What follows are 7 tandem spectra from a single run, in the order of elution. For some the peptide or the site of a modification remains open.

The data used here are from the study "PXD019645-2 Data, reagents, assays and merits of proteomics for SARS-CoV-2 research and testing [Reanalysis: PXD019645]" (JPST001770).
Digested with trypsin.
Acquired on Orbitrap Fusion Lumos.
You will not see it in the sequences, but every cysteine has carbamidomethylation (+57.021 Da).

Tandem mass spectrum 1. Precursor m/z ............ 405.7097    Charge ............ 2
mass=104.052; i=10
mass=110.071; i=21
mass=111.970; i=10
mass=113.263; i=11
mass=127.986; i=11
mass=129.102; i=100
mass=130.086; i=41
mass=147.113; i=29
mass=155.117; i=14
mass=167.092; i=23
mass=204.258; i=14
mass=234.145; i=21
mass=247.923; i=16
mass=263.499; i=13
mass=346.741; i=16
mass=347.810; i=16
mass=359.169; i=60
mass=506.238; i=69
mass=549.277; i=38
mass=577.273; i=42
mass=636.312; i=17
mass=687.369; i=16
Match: RSDFASK - probable, 85% or none of these - unlikely, 15%
Matched peaks: y1-H2O at 129.10; y1-NH3 at 130.09; y1 at 147.11; y2 at 234.15; b3 at 359.17; b4 at 506.24; a5 at 549.28; b5 at 577.27

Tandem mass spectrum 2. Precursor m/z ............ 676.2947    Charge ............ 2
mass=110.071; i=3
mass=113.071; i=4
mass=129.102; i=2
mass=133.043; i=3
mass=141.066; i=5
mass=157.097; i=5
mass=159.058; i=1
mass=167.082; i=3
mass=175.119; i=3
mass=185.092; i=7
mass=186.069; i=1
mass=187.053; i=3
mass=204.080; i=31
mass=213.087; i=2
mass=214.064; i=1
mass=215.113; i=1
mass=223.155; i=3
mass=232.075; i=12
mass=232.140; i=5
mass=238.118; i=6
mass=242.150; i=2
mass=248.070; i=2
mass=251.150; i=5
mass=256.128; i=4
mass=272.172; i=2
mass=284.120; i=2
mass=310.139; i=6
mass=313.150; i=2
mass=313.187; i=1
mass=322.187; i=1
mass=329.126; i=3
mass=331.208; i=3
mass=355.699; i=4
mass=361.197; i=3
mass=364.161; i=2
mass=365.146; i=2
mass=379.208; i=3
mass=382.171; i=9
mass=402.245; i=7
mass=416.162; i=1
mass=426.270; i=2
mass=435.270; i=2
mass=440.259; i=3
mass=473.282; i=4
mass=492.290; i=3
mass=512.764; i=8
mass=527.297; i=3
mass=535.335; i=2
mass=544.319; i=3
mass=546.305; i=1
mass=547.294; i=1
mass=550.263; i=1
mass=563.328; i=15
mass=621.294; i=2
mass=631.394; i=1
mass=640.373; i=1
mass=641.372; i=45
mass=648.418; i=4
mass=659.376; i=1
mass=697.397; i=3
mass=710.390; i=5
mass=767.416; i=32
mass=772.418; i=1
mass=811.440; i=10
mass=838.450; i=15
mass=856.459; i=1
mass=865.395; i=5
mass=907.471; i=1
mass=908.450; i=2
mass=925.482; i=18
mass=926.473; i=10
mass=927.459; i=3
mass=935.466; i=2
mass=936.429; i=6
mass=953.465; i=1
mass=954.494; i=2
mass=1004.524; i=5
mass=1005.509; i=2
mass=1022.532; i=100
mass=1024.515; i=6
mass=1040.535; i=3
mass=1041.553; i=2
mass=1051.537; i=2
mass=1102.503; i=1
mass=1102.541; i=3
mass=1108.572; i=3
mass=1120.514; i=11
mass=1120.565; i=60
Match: no reliable match

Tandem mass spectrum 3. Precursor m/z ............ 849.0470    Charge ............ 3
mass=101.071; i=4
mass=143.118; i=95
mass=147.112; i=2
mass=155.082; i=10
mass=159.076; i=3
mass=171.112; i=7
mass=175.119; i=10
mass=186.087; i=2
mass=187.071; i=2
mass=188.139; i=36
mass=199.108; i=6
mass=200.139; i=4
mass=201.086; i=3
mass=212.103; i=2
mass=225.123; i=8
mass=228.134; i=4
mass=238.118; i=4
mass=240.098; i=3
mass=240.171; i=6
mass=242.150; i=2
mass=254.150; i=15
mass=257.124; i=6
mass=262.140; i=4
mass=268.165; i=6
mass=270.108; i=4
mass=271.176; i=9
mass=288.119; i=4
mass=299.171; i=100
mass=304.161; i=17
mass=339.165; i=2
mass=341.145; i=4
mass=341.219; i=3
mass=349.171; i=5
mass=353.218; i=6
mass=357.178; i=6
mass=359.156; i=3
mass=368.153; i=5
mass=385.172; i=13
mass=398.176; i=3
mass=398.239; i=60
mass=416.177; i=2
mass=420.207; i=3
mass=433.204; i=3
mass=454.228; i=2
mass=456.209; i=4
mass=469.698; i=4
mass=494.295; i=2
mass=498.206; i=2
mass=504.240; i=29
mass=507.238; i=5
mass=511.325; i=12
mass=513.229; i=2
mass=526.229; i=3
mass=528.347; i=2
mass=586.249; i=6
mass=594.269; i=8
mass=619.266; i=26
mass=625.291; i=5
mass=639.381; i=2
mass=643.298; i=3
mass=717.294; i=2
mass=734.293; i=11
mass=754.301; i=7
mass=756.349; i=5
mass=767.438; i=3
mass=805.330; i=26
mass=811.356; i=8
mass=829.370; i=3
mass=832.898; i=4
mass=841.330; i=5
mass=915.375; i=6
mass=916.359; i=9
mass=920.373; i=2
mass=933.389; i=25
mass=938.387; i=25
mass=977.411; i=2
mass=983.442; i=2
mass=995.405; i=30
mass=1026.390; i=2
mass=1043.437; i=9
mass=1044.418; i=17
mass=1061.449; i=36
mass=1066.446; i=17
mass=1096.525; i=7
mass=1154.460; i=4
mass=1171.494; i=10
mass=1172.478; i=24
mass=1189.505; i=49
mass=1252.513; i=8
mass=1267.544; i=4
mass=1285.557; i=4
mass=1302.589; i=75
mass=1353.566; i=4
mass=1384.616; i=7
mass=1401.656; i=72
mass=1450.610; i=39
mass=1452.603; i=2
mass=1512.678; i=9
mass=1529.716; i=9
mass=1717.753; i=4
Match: no reliable match

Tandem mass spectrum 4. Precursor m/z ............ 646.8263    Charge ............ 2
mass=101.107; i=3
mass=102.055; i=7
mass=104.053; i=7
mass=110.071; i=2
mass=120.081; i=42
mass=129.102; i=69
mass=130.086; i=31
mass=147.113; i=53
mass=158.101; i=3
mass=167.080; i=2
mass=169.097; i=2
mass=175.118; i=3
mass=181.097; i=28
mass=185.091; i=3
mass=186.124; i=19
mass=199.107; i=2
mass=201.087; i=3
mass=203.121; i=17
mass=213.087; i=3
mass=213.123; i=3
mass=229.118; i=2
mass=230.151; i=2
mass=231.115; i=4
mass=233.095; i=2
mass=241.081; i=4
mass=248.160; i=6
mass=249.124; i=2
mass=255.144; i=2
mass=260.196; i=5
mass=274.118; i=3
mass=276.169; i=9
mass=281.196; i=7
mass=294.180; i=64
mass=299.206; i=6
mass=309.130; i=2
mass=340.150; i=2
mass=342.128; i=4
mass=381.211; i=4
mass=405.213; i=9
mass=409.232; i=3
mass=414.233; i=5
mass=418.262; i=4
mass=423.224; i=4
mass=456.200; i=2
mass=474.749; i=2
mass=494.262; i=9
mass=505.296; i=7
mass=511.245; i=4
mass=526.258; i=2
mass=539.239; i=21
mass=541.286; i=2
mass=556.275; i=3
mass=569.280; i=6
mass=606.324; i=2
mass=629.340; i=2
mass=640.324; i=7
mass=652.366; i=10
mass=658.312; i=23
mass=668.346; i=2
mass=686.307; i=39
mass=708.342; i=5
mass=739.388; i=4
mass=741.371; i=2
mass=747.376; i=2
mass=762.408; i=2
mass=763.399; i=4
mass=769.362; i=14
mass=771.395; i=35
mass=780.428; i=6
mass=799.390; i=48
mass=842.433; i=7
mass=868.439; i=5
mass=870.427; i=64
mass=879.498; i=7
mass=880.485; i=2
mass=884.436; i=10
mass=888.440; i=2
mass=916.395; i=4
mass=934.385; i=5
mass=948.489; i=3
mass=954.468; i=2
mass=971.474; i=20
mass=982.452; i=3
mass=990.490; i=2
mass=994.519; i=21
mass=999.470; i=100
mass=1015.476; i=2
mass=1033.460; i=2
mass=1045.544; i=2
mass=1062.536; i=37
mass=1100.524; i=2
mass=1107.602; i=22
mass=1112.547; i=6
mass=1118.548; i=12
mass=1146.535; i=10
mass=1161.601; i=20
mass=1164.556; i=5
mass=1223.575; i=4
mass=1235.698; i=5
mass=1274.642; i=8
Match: unknown

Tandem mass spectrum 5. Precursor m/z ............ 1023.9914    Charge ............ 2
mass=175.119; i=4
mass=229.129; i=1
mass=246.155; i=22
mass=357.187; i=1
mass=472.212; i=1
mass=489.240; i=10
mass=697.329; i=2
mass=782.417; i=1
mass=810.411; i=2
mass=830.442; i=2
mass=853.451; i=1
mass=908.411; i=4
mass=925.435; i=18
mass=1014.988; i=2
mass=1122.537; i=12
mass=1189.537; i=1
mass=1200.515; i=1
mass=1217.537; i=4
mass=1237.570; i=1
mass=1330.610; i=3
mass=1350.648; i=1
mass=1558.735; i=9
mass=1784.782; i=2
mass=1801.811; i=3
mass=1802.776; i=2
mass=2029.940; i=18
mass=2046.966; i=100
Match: no peptide assigned

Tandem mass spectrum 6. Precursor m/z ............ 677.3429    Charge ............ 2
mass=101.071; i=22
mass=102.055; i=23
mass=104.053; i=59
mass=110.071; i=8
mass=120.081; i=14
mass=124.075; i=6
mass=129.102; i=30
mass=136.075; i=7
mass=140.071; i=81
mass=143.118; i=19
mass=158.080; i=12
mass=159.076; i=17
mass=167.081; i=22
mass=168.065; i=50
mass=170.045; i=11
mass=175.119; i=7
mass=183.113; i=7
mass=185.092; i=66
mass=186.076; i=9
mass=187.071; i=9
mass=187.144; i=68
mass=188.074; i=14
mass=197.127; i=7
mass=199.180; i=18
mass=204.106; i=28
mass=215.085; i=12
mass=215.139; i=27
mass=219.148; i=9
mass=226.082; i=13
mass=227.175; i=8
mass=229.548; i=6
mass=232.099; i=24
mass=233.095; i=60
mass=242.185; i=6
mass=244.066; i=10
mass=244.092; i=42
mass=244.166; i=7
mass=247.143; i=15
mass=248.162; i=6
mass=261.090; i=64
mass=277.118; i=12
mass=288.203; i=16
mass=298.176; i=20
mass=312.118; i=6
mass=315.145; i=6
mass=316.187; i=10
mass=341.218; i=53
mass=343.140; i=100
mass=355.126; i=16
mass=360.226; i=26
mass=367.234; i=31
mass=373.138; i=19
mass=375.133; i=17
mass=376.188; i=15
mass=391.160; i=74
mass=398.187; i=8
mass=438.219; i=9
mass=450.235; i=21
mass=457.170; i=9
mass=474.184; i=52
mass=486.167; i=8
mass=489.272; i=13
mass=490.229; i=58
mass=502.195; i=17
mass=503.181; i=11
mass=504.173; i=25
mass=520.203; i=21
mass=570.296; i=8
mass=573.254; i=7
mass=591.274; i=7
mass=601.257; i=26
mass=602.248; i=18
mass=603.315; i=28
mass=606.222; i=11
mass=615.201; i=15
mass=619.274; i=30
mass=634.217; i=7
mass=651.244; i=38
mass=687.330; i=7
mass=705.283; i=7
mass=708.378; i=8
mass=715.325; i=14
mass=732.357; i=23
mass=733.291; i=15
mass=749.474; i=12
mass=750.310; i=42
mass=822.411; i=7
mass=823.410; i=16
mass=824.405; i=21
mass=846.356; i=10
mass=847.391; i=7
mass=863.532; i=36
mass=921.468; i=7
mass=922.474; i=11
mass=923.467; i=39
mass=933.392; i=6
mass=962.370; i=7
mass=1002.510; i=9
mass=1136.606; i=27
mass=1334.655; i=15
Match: unidentified

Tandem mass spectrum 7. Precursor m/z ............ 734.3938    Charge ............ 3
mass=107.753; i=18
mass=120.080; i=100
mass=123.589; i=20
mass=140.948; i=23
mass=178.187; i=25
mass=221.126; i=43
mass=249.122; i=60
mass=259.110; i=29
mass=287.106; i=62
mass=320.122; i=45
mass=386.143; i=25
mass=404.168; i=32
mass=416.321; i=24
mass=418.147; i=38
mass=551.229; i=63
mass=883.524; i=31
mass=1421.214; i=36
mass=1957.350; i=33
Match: no confident match